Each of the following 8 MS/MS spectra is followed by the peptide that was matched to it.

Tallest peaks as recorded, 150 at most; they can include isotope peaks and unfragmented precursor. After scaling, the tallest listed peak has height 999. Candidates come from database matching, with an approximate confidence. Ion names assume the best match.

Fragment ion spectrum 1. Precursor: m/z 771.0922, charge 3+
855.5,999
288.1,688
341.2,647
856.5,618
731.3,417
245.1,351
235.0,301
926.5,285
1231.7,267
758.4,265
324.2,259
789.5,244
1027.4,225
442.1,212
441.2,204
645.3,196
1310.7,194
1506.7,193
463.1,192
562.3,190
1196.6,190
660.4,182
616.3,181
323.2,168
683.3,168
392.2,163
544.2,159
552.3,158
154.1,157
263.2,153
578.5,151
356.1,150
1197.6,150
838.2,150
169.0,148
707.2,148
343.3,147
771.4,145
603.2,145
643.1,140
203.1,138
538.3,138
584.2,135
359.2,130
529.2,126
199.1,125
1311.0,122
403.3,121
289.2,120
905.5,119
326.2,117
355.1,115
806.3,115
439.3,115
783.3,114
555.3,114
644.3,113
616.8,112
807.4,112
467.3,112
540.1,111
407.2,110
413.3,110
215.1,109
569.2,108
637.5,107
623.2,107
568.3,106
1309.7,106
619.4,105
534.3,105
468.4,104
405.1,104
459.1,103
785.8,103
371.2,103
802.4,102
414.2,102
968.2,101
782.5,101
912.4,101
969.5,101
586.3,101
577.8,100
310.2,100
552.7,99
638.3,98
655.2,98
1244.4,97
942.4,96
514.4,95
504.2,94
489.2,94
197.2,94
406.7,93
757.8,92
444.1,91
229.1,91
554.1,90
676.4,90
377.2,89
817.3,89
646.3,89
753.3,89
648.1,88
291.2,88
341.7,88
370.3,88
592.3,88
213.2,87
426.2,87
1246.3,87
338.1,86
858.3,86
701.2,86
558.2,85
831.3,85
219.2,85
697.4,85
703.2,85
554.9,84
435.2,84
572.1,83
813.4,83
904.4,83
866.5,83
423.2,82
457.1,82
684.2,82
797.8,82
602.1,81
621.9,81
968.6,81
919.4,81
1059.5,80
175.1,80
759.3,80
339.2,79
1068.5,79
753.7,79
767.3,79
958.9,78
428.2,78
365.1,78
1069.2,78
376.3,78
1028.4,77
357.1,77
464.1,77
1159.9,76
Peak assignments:
175.1 y1
235.0 a2
245.1 b2-H2O
263.2 b2
288.1 y2
392.2 b3
428.2 y7^2
463.1 b4
464.1 b4 13C
534.3 a5 or y9^2
544.2 b5-H2O
558.2 b10^2
562.3 b5
645.3 y5
646.3 y5 13C
753.3 y13^2
758.4 y6
759.3 y6 13C
806.3 b7
855.5 y7
856.5 y7 13C
968.6 y8
1069.2 b19^2
1196.6 y10
1197.6 y10 13C
1309.7 y11
Rank 1: YVEAVPM(+15.99)PVLEVLPLIEDIR (99%)

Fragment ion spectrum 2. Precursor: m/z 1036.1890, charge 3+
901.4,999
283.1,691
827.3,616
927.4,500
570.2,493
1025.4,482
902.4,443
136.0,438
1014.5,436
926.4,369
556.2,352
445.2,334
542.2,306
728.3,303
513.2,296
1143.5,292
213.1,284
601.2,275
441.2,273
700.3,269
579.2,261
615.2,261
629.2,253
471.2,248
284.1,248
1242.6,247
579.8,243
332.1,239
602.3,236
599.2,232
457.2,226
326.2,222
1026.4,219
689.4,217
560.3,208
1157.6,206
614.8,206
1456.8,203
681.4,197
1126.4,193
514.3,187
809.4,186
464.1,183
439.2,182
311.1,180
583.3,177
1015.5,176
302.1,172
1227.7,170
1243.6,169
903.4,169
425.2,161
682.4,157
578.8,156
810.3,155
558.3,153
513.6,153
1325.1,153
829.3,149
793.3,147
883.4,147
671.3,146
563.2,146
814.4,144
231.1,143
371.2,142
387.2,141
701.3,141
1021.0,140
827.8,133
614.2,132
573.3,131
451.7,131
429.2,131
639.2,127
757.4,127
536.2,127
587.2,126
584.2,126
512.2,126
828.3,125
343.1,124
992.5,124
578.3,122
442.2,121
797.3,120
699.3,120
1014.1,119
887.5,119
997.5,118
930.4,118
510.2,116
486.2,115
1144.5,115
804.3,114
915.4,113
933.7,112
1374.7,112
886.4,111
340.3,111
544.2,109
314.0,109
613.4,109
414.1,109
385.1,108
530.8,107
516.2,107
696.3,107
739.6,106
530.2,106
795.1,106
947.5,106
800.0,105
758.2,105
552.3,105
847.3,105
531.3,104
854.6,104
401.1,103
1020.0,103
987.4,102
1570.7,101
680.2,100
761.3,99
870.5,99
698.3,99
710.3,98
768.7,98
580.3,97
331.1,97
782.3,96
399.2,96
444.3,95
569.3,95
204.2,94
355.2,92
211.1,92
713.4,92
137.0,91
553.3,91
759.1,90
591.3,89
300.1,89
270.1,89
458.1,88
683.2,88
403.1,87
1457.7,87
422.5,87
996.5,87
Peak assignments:
136.0 immonium Y
204.2 y2
283.1 a2
311.1 b2
332.1 y3
445.2 y4
560.3 y5
671.3 y6-H2O or y12^2
689.4 y6
804.3 y7
883.4 b16^2 or y8-H2O
886.4 y16^2
901.4 y8
902.4 y8 13C
1014.5 y9
1015.5 y9 13C
1143.5 y10
1144.5 y10 13C
1242.6 y11
1243.6 y11 13C
1456.8 y13
1457.7 y13 13C
Rank 1: FYPDIDDTAVVVMALDVVELPDEDLKGK (90%)

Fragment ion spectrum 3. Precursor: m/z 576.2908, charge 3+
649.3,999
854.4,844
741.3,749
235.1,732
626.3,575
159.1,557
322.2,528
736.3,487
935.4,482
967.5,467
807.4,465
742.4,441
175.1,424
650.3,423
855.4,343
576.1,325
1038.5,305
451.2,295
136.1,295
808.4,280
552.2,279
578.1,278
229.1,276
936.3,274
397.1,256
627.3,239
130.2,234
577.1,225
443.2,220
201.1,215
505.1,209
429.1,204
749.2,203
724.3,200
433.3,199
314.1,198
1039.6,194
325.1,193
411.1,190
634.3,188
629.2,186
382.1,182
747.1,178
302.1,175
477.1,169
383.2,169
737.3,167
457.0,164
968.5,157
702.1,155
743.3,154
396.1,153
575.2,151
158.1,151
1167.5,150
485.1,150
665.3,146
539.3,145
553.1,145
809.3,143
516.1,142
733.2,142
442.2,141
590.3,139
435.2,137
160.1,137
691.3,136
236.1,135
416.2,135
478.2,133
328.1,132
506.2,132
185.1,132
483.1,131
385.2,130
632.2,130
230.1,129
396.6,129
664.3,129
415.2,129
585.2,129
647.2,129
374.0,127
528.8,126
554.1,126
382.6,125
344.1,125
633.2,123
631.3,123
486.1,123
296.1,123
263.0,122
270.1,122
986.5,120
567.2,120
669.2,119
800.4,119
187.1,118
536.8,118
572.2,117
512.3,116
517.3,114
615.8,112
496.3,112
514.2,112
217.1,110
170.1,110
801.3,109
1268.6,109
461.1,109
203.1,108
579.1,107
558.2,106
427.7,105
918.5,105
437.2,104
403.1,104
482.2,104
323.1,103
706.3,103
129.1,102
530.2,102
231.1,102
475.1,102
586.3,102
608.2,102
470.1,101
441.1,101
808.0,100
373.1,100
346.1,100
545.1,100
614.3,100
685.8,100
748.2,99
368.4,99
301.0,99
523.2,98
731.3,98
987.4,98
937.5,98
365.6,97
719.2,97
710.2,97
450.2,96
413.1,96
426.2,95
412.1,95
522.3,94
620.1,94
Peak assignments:
158.1 y1-NH3
175.1 y1
229.1 b2
426.2 y3
427.7 y7^2
437.2 b8^2
441.1 b4-H2O
522.3 y4-NH3
539.3 y4
626.3 y5
627.3 y5 13C
724.3 y6-NH3
741.3 y6
742.4 y6 13C
807.4 y14^2
854.4 y7
855.4 y7 13C
967.5 y8
968.5 y8 13C
986.5 b9
1038.5 y9
1039.6 y9 13C
1167.5 y10
1268.6 y11
Rank 1: IDETTEALIDSINHR (99%)

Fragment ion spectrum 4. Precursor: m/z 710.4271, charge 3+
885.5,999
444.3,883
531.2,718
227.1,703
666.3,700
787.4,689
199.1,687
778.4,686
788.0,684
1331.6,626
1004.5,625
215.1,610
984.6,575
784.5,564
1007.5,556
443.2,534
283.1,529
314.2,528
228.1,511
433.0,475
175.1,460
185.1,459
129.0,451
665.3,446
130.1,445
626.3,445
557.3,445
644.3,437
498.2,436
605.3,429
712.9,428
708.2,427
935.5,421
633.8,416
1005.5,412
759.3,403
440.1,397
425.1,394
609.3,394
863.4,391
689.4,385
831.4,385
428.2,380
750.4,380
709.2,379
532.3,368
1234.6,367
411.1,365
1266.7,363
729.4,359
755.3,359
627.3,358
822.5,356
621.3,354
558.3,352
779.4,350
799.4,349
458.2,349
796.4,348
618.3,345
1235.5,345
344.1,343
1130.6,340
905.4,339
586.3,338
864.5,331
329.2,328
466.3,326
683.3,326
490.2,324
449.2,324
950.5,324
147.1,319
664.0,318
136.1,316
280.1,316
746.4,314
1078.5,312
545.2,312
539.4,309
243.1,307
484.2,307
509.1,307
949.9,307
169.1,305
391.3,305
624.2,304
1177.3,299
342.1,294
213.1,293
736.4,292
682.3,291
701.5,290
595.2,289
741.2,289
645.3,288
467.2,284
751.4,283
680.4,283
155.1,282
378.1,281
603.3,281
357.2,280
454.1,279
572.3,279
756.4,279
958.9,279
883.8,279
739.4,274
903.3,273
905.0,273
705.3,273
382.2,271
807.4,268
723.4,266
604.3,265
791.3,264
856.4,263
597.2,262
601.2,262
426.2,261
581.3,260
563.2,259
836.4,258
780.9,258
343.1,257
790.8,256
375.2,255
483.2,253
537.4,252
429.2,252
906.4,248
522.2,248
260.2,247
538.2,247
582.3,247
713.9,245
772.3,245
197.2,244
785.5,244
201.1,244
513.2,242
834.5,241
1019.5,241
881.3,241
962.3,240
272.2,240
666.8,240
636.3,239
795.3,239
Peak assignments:
147.1 y1
215.1 a2
243.1 b2
260.2 y2
428.2 b4
444.3 y4
538.2 b5-H2O
557.3 y5
633.8 y12^2
636.3 b6-NH3
739.4 y14^2
750.4 b7
784.5 y7
785.5 y7 13C
787.4 y15^2 or b15^2
834.5 b16-H2O^2
863.4 b8
885.5 y8
935.5 b18^2
984.6 y9
1266.7 y12
Rank 1: LEQGKPPIPGQVTNILLALK (99%)

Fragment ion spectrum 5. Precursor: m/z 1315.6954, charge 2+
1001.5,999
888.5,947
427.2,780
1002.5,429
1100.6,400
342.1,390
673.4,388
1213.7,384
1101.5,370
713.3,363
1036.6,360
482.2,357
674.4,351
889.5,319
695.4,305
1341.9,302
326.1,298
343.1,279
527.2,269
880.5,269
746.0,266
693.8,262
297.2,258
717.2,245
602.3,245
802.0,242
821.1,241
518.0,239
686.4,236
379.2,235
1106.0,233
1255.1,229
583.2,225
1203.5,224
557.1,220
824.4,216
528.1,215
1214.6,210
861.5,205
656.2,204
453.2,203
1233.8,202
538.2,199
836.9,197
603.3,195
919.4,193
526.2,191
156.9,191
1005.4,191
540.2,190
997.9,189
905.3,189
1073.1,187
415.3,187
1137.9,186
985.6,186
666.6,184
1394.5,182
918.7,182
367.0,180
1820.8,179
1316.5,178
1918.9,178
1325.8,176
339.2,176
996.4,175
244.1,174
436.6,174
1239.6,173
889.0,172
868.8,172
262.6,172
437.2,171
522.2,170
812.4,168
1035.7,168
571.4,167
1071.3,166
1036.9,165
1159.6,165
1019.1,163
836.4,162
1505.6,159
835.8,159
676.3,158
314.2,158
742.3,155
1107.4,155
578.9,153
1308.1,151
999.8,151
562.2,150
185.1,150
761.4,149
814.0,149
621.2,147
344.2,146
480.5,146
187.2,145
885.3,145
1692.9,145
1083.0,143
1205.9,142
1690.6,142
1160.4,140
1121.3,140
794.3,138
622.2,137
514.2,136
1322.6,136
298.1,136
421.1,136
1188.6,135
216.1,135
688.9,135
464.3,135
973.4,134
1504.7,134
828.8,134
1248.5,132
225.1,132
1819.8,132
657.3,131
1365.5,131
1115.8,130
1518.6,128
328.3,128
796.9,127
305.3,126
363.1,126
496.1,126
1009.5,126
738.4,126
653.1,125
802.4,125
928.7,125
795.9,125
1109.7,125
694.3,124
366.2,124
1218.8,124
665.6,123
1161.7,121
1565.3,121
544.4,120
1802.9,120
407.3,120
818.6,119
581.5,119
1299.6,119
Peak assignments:
185.1 b2
244.1 y2-H2O
427.2 b4
526.2 b5
602.3 y5
673.4 y6
694.3 b7-H2O
695.4 b7-NH3
794.3 b8-NH3
888.5 y8
1001.5 y9
1002.5 y9 13C
1100.6 y10
1159.6 y21^2
1213.7 y11
1214.6 y11 13C
1341.9 y12
1504.7 y13
1802.9 y16-NH3
1819.8 y16
1820.8 y16 13C
1918.9 y17
Rank 1: ALQNVEGVEGEYQLVISQANLISR (99%)

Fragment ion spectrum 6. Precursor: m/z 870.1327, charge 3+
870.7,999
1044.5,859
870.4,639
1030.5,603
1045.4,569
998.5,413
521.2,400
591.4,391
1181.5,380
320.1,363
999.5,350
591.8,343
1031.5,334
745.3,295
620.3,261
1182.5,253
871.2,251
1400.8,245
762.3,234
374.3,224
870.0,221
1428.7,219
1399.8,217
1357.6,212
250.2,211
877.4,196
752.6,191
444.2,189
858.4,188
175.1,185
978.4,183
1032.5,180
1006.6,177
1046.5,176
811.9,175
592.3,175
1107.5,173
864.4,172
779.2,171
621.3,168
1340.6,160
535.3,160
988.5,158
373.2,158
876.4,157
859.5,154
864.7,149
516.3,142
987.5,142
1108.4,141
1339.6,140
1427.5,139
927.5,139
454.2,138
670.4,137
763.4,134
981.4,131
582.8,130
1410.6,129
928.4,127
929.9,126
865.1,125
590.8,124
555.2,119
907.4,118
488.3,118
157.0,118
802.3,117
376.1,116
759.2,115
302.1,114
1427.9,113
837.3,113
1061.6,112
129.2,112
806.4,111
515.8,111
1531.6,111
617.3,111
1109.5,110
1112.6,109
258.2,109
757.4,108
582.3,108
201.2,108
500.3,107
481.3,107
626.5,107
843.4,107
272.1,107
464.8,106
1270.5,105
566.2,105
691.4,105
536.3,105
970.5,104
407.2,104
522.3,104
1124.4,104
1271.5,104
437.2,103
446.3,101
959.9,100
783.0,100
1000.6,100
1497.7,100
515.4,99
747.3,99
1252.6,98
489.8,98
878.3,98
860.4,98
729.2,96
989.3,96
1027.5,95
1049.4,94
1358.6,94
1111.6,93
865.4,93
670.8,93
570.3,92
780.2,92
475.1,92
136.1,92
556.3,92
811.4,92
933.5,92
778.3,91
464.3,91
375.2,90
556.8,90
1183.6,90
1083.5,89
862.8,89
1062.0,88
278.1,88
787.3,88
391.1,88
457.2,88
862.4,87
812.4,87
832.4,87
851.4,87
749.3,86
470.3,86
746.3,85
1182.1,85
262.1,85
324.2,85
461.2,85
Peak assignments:
136.1 immonium Y
157.0 y1-H2O
175.1 y1
375.2 y3
407.2 b7^2
464.3 b9^2
488.3 y4
591.8 y10^2 or b12-NH3^2
617.3 y5
745.3 y6
746.3 y6 13C
749.3 y14^2
783.0 b16^2
811.4 b17^2
858.4 y7
927.5 b9
987.5 y8
998.5 b10
1027.5 y9-NH3
1044.5 y9
1045.4 y9 13C
1111.6 b11
1181.5 y10
1252.6 y11
1339.6 y12
1410.6 y13
1497.7 y14
Rank 1: RPLLYIGGGAISASAHGEIQELAER (99%)

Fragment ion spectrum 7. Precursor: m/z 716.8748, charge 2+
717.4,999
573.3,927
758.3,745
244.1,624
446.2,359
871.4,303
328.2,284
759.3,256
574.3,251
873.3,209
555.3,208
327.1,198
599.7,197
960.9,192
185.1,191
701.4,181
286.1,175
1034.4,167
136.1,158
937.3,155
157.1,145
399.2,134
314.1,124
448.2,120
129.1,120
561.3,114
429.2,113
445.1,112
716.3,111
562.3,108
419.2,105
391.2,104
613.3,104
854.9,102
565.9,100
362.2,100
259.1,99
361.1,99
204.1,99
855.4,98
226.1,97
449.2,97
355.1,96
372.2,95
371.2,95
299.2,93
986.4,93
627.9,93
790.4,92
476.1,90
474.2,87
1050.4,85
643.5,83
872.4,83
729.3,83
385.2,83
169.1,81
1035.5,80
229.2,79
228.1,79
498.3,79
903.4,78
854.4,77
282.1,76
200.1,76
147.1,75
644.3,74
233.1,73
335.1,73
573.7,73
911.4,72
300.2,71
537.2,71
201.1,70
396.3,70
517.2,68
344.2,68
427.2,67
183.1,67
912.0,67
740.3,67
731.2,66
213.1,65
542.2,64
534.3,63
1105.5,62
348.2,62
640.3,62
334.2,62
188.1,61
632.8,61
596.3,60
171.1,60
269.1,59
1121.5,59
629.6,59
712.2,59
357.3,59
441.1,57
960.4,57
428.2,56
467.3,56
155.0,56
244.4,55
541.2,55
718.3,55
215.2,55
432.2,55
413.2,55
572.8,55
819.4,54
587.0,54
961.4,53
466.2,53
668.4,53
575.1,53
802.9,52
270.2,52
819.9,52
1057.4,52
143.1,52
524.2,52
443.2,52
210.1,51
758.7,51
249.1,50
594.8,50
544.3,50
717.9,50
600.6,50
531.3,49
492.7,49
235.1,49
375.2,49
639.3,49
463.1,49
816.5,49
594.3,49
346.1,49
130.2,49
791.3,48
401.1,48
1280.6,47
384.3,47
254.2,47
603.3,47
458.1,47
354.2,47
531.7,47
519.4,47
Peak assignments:
129.1 y1-H2O
136.1 immonium Y
147.1 y1
204.1 y2
229.2 b2
328.2 b3
344.2 y4-H2O
362.2 y4
371.2 a4
399.2 b4
401.1 y5-H2O
419.2 y5
476.1 y6
534.3 a5
555.3 y7-H2O
573.3 y7
701.4 y9
758.3 y10
854.4 y11-NH3
871.4 y11
872.4 y11 13C
1034.4 y12
1035.5 y12 13C
1105.5 y13
Rank 1: LDVAYLGGAPGGGTGK (99%)

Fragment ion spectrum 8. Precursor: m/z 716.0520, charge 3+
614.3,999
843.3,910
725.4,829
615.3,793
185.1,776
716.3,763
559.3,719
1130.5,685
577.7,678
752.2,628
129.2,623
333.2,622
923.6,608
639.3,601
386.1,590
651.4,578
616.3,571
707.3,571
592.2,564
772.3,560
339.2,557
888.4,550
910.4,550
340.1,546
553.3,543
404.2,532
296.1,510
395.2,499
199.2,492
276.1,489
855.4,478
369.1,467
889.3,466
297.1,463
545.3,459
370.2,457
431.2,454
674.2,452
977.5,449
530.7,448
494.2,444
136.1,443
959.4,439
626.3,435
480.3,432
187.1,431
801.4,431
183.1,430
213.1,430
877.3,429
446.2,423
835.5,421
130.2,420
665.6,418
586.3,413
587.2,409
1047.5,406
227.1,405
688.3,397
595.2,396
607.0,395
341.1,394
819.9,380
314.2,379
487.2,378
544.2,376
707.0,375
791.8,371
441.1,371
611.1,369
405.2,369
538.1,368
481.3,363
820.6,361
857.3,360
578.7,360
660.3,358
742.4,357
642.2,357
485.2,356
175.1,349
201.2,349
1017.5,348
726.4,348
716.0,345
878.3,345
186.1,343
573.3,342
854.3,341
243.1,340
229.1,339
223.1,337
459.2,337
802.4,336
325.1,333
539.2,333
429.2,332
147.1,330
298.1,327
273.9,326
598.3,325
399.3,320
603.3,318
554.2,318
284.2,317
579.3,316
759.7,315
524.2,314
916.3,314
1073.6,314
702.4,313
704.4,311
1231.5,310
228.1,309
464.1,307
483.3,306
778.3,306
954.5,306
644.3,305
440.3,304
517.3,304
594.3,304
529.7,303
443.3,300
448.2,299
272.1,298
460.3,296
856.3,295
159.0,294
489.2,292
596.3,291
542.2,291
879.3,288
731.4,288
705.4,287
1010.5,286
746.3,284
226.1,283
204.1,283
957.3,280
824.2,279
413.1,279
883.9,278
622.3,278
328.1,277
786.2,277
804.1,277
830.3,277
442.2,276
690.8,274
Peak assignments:
147.1 y1
559.3 y10^2
586.3 b5
707.3 y13^2
830.3 b15^2
Rank 1: KTLNEFKPAGSDEIENILK (95%)

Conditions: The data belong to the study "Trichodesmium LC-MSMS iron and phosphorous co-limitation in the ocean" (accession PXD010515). The sample was prepared from Trichodesmium erythraeum IMS101. Sample details: strain: IMS101. The peptides result from digestion with trypsin. Measurements were performed with Orbitrap Fusion as the instrument. Fragment masses are of low resolution, good to about 0.5 m/z.